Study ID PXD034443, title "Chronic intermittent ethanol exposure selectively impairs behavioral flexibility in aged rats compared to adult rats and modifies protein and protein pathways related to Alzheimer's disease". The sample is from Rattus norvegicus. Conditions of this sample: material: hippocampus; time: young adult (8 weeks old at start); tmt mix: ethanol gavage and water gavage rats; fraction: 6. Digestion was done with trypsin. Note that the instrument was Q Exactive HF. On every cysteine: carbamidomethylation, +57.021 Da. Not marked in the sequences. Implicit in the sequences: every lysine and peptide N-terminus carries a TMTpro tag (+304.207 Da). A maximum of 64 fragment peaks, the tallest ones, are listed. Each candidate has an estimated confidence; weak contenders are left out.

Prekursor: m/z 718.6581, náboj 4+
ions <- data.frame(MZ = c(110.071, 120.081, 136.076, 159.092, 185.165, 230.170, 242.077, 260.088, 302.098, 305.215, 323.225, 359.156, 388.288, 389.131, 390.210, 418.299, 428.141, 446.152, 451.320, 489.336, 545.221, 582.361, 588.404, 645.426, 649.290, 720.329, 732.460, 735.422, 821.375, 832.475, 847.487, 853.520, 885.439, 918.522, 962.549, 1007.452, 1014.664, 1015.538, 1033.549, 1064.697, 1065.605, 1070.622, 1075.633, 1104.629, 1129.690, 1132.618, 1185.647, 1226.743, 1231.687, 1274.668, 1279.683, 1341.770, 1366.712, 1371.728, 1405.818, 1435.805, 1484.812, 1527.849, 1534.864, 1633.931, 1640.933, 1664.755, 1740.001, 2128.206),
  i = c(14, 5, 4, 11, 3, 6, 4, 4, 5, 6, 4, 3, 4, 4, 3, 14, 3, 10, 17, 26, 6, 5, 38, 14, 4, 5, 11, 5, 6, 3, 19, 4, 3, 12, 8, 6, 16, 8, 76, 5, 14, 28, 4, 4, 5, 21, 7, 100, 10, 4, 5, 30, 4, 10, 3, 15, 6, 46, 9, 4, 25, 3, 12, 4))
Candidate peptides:
  IAVGSDADVVIWDPDKMK (0.99)
Formula: C111[13C]21H214N24[15N]6O37S; From protein: Dihydropyrimidinase-related protein 1 (Crmp1, Q62950); Residues: 401-418; Species: Rattus norvegicus; Observed mass: 2870.603 Da
Peak assignments:
mz,ion
451.32,y1
582.36,y2
1014.66,y3
1129.69,y4
1226.74,y5
1341.77,y6
1527.85,y7
1640.93,y8
1740.00,y9
418.30,b1
489.34,b2
588.40,b3
645.43,b4
732.46,b5
847.49,b6
918.52,b7
1033.55,b8
1132.62,b9
1231.69,b10
1015.54,b8-H2O
1104.63,a9
242.08,internal GSD-H2O
260.09,internal GSD
302.10,internal DAD
359.16,internal VGSD
389.13,internal SDAD
159.09,immonium W
305.22,cleaved tag